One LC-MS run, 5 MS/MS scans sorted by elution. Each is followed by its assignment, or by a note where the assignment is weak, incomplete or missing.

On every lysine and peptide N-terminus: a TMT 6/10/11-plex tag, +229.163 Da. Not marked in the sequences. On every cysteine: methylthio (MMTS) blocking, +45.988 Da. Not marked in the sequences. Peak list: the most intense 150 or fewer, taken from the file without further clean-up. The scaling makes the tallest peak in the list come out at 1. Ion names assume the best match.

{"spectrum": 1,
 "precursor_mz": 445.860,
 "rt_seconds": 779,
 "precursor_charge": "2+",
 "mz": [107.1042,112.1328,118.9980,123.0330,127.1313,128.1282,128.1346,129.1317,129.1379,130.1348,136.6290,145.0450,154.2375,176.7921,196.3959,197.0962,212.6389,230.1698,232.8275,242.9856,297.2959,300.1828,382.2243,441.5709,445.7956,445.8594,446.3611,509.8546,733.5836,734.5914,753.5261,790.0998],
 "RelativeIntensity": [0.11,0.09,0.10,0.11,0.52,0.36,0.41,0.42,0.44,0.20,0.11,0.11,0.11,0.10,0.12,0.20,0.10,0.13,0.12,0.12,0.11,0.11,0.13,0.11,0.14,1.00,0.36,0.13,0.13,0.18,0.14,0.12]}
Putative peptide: no confident match
Precursor neutral mass: 889.705 Da

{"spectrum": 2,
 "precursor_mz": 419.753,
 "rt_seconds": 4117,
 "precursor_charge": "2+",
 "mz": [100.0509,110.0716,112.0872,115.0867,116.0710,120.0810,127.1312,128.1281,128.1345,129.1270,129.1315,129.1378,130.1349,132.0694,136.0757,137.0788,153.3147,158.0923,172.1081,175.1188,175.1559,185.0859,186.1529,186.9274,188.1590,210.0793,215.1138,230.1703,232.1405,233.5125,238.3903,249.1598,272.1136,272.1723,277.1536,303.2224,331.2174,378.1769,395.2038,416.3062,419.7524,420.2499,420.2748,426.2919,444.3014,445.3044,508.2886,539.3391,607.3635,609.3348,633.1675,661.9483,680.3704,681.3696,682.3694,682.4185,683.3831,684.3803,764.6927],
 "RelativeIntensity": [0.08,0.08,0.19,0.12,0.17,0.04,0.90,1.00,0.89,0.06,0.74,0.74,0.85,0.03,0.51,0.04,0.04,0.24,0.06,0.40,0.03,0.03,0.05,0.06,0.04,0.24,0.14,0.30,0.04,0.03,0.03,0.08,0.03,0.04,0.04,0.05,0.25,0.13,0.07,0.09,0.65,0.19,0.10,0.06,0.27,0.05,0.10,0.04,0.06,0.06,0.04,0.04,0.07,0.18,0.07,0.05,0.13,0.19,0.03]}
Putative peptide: unidentified
Precursor neutral mass: 837.491 Da

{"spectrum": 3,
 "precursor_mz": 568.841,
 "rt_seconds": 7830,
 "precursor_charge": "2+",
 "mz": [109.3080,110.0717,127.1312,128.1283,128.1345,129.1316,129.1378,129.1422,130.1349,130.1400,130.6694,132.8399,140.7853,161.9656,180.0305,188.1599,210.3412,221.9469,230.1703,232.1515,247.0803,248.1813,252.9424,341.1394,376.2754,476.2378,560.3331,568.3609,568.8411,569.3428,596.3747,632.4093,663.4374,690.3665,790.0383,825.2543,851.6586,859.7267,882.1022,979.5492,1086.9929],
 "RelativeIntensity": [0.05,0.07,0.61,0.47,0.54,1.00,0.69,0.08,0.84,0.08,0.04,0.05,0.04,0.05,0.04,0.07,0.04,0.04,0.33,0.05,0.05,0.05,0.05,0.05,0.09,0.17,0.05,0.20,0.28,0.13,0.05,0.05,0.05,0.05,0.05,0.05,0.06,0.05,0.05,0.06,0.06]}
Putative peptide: not identified
Precursor neutral mass: 1135.667 Da

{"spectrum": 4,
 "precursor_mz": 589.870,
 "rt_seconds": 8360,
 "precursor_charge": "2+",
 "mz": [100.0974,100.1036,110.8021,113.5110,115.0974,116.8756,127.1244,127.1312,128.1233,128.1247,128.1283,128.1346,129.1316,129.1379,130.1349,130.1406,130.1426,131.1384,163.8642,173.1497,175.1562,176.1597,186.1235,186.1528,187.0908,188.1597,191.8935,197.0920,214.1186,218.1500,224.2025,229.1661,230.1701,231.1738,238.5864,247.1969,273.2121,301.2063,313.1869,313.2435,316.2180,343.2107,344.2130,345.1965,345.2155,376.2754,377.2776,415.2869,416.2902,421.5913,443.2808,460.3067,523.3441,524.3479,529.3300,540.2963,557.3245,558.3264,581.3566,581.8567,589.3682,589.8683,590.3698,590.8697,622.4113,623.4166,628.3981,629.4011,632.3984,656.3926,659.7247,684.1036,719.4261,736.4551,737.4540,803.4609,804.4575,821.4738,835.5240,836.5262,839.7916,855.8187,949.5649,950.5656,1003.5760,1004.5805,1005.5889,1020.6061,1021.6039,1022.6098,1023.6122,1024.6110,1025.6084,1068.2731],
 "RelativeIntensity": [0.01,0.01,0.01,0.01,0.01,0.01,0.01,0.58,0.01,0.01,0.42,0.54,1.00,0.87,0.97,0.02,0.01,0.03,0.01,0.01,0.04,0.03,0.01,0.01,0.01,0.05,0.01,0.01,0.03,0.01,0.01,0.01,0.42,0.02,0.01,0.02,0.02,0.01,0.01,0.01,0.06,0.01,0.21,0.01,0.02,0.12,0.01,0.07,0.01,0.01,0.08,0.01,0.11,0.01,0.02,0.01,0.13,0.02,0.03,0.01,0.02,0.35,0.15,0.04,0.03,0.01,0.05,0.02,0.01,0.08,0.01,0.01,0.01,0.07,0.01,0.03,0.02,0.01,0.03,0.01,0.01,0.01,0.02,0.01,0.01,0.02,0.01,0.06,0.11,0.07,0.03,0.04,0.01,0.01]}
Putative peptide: no peptide assigned
Precursor neutral mass: 1177.725 Da

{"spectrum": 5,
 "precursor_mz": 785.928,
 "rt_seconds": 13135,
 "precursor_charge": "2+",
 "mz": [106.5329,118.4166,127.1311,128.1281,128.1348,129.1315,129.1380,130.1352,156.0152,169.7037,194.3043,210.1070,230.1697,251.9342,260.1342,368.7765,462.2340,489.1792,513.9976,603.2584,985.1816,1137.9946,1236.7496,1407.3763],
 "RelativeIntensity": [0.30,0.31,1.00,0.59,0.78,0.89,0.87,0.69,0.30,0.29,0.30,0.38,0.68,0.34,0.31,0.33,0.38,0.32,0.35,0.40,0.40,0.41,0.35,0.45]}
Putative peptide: unidentified
Precursor neutral mass: 1569.841 Da

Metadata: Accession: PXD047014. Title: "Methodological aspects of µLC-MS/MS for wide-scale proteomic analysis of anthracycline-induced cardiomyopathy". The sample analysed here came from Oryctolagus cuniculus. Peptides were generated by digestion with trypsin. The measurements used Q Exactive as the mass spectrometer and HCD for fragmentation.